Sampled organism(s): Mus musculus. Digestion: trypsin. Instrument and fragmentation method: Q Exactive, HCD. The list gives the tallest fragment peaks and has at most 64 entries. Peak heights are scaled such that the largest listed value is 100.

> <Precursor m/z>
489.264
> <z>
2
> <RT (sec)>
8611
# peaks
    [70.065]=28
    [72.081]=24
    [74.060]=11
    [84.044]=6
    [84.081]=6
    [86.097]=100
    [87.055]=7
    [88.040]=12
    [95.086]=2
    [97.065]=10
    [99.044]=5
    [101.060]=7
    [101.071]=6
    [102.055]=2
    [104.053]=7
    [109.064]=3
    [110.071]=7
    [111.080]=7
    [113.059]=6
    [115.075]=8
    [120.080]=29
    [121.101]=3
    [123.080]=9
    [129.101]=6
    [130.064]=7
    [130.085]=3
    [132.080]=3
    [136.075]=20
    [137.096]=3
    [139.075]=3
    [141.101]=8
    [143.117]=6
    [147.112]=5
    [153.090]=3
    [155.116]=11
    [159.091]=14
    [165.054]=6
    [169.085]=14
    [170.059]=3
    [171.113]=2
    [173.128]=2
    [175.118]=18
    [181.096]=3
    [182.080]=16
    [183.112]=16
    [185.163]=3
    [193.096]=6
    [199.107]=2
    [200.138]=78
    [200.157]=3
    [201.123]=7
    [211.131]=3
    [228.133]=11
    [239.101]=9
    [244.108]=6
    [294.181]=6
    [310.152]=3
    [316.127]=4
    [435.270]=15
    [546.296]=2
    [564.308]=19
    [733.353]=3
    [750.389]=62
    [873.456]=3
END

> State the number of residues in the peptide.
7 residues.

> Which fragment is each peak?
Imm-E-H2O: 84.044
Imm-L/I: 86.097
a1: 87.055
Imm-E: 102.055
Imm-F: 120.080
Imm-W: 159.091
y1: 175.118
a2: 200.138
b2: 228.133
int. WE: 316.127
y3: 435.270
y4-H2O: 546.296
y4: 564.308
y5: 750.389

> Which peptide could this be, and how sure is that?
NIWEFLR (0.90)

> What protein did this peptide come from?
FAD synthase (Flad1, Q8R123), residues 429 to 435.